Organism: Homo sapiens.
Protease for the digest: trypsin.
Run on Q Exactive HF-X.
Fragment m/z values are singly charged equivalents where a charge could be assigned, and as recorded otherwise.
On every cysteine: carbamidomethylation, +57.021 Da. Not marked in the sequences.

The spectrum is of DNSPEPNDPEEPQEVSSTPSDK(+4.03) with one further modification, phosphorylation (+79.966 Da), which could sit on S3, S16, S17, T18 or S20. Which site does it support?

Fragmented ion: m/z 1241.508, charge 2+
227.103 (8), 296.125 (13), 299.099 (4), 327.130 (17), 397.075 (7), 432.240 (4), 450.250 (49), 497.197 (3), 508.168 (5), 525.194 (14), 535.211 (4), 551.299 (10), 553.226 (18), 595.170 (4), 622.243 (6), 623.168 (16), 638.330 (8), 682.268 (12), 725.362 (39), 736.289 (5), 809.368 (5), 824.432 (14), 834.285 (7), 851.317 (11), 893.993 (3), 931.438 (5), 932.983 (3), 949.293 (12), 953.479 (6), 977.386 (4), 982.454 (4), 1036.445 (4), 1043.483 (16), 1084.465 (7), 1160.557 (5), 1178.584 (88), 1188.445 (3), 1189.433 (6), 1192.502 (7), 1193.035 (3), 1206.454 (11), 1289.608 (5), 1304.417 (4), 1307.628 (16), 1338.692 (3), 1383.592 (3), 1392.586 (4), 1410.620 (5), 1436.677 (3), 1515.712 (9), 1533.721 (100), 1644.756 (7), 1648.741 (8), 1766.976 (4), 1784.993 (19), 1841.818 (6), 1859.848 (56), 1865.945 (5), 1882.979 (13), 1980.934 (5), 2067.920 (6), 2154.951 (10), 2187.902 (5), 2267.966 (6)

There is a fit between y11 at 1178.584, y14 at 1533.721 and y17 at 1859.848 and S3, and none between y11 at 1178.584, y14 at 1533.721 and y17 at 1859.848 and S16. A fit to y11 at 1178.584, y14 at 1533.721 and y17 at 1859.848 is obtained with S3 and not with S17. On the basis of y11 at 1178.584, y14 at 1533.721 and y17 at 1859.848, the site that fits is S3, not T18. The modification is placed on S3, which gives DNS(+79.97)PEPNDPEEPQEVSSTPSDK(+4.03).

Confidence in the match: 99%
Ion assignments:
450.250 → y4
551.299 → y5
638.330 → y6
725.362 → y7
824.432 → y8
953.479 → y9
1178.584 → y11
1307.628 → y12
1436.677 → y13
1533.721 → y14
1648.741 → y15
1859.848 → y17
1043.483 → y19^2
397.075 → b3
623.168 → b5
949.293 → b8
432.240 → y4-18
1289.608 → y12-18
1515.712 → y14-18
1841.818 → y17-18
2067.920 → y19-18
2154.951 → y20-98
299.099 → b3-98
525.194 → b5-98
622.243 → b6-98
736.289 → b7-98
851.317 → b8-98
1206.454 → b11-98
227.103 → int. PE
327.130 → int. PND
553.226 → int. PEPND
682.268 → int. PNDPEE